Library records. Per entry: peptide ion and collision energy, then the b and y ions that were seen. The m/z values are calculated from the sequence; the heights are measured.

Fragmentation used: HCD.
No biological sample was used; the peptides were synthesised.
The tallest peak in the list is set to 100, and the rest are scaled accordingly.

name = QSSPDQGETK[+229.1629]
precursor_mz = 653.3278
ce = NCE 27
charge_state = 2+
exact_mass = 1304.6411
mass/charge;Int.;ion
502.267;100;y7²⁺
663.387;63;y4
545.783;53;y8²⁺
1003.526;34;y7
477.323;31;y2
216.098;20;b2
303.130;15;b3
515.210;14;b5
376.276;13;y1
791.446;12;y5
1090.558;10;y8
606.366;9;y3
643.268;9;b6

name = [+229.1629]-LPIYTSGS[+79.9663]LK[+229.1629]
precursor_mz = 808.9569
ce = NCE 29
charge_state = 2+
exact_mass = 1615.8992
mass/charge;Int.;ion
343.254;100;b1
376.276;23;y1
489.360;18;y2
1274.660;15;y9
553.391;8;b3
716.454;8;b4
637.833;7;y9²⁺
817.502;4;b5
440.307;2;b2
901.459;2;y6
1064.523;2;y7
713.380;1;y4

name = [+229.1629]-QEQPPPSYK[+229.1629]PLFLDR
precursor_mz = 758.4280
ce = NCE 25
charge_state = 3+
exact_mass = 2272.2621
mass/charge;Int.;ion
1050.083;100;b14²⁺
829.977;75;y12²⁺
175.119;57;y1
615.330;46;b3
487.271;23;b2
760.435;19;y6
894.006;17;y13²⁺
958.528;16;y14²⁺
781.451;14;y11²⁺
358.229;10;b1
862.493;5;b11²⁺
936.027;5;b12²⁺
640.882;4;y8²⁺
712.383;4;b4
559.350;3;y7²⁺
732.924;3;y10²⁺
992.569;3;b13²⁺
1561.894;3;y11
290.146;2;y2
1464.841;2;y10

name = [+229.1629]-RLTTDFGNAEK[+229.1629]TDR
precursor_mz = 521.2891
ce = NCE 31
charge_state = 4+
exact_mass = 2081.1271
mass/charge;Int.;ion
175.119;100;y1
408.742;100;b5²⁺
636.679;100;b13³⁺
633.836;75;y9²⁺
510.787;50;b7²⁺
560.301;38;y8²⁺
374.729;25;y4²⁺
564.654;25;b11³⁺
567.809;25;b8²⁺

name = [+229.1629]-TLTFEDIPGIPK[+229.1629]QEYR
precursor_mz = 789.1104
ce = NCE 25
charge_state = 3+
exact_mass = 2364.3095
mass/charge;Int.;ion
715.422;100;y10²⁺
936.488;69;b6
1049.594;35;y6
658.880;33;y9²⁺
1014.575;19;b14²⁺
338.182;14;y2
1316.752;12;y9
525.301;11;y6²⁺
1096.106;8;b15²⁺
1203.646;6;b9
331.218;5;b1
545.350;5;b3
961.515;5;y14²⁺
1018.057;5;y15²⁺
772.935;4;y11²⁺
1219.700;4;y8
444.302;3;b2
581.843;3;y7²⁺
692.418;3;b4
821.461;3;b5
910.991;3;y13²⁺
175.119;2;y1

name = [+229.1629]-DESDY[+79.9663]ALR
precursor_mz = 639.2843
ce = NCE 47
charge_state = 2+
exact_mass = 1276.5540
mass/charge;Int.;ion
175.119;100;y1
676.299;54;b4
345.197;32;b1
602.270;13;y4
474.240;12;b2
288.203;9;y2
359.240;7;y3
919.328;7;b5
561.272;6;b3
804.329;3;y6
933.371;2;y7
717.297;1;y5
990.365;1;b6
1103.450;1;b7

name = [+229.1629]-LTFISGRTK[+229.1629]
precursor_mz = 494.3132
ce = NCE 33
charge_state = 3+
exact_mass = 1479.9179
mass/charge;Int.;ion
591.370;100;b3
477.323;89;y2
569.843;71;y8²⁺
502.808;56;b7²⁺
376.276;52;y1
704.454;42;b4
444.302;32;b2
343.254;30;b1
519.319;15;y7²⁺
345.727;12;y4²⁺
553.332;9;b8²⁺
791.486;9;b5
389.243;7;y5²⁺
239.165;5;y2²⁺
317.216;5;y3²⁺
445.785;5;y6²⁺
777.478;5;y5

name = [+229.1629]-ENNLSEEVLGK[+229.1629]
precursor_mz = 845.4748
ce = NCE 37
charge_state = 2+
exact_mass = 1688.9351
mass/charge;Int.;ion
433.297;100;y2
1045.500;87;b7
587.299;79;b3
546.381;74;y3
359.213;54;b1
700.383;48;b4
1144.568;45;b8
990.567;43;y7
376.276;41;y1
916.457;40;b6
473.256;39;b2
645.450;38;y4
787.415;31;b5
774.492;28;y5
1257.652;20;b9
903.535;18;y6
1331.737;12;y10
1103.651;11;y8
1314.674;10;b10
1217.694;7;y9

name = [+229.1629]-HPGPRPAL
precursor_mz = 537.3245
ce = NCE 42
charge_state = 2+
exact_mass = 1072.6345
mass/charge;Int.;ion
707.420;100;y7
367.229;74;b1
387.732;18;b5²⁺
300.192;17;y3
521.303;14;b3
610.367;5;y6
553.346;4;y5
464.282;3;b2
132.102;2;y1
203.139;2;y2
436.259;2;b6²⁺
618.356;2;b4